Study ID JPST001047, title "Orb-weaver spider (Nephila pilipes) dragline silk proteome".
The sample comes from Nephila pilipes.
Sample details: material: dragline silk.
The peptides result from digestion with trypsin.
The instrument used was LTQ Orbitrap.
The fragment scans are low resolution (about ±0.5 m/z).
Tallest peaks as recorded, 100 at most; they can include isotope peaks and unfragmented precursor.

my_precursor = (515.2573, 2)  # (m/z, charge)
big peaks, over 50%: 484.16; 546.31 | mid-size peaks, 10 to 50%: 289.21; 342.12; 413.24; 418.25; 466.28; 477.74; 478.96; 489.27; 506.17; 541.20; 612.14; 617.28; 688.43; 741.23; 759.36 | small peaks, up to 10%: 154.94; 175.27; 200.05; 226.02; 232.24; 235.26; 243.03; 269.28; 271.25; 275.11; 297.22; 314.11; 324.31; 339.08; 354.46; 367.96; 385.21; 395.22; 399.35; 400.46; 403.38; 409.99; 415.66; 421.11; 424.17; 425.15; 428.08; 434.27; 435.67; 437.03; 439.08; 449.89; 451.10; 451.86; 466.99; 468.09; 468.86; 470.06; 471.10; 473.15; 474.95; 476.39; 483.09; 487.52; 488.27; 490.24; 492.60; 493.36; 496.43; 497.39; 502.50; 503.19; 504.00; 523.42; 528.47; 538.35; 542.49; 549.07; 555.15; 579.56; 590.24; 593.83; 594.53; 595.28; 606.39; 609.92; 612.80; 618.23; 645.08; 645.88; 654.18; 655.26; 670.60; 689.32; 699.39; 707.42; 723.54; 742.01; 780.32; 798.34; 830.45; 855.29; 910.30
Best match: GAAAAAAGAEGGR
Estimated probability: 99%
Lower-ranked matches: none in contention
Precursor mass error: +0.1 ppm; Matched intensity: 75%; Species: Nephila pilipes; Order not fixed by the main ion series: G1-A3
Fragment matches: 546.31: y_6, 484.16: b_7, 617.28: y_7, 688.43: y_8, 413.24: b_6, 418.25: y_4, 741.23: b_10, 289.21: y_3, 489.27: y_5, 759.36: y_9, 541.20: b_8, 612.14: b_9, 342.12: b_5, 506.17: precursor-H2O++, 466.28: b_7-H2O, 477.74: y_12-H2O++, 798.34: b_11, 314.11: a_5, 232.24: y_2, 855.29: b_12, 385.21: a_6, 395.22: b_6-H2O, 415.66: y_10++, 490.24: y_5 M+1, 689.32: y_8 M+1, 618.23: y_7 M+1